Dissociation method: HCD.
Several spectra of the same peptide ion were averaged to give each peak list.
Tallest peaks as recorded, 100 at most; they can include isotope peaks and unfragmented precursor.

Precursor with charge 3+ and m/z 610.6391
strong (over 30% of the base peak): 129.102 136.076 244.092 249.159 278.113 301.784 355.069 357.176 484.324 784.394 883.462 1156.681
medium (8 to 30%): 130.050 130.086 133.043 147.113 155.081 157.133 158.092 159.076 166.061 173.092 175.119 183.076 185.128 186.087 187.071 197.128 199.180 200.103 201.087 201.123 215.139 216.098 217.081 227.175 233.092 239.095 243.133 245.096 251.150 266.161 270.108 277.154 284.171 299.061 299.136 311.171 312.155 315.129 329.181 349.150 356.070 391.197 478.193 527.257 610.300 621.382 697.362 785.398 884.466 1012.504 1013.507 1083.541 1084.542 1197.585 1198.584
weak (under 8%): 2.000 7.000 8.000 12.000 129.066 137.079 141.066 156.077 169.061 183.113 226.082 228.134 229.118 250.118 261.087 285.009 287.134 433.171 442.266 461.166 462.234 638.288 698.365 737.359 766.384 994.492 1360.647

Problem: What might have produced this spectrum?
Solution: GGEIIYNAEVSGLNEHK (0.99)

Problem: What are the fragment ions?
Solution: 129.102 -> y1-H2O, 130.086 -> y1-NH3, 136.076 -> Y immonium, 137.079 -> Y immonium isotope, 147.113 -> y1, 216.098 -> a3, 226.082 -> b3-H2O, 244.092 -> b3, 245.096 -> b3 isotope, 266.161 -> y2-H2O, 284.171 -> y2, 315.129 -> int NAE, 329.181 -> a4, 349.150 -> int YNA, 357.176 -> b4, 391.197 -> int IYN, 462.234 -> int IYNA, 478.193 -> int YNAE, 527.257 -> y4, 697.362 -> y6, 698.365 -> y6 isotope, 766.384 -> y7-H2O, 784.394 -> y7, 785.398 -> y7 isotope, 883.462 -> y8, 884.466 -> y8 isotope, 994.492 -> y9-H2O, 1012.504 -> y9, 1013.507 -> y9 isotope, 1083.541 -> y10, 1084.542 -> y10 isotope, 1197.585 -> y11, 1198.584 -> y11 isotope, 1360.647 -> y12

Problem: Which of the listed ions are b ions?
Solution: b3 and b4.

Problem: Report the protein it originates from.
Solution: L-2-hydroxyglutarate dehydrogenase (lhgD, P37339), residues 162 to 178.

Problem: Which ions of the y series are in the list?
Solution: y1, y2, y4, y6, y7, y8, y9, y10, y11 and y12.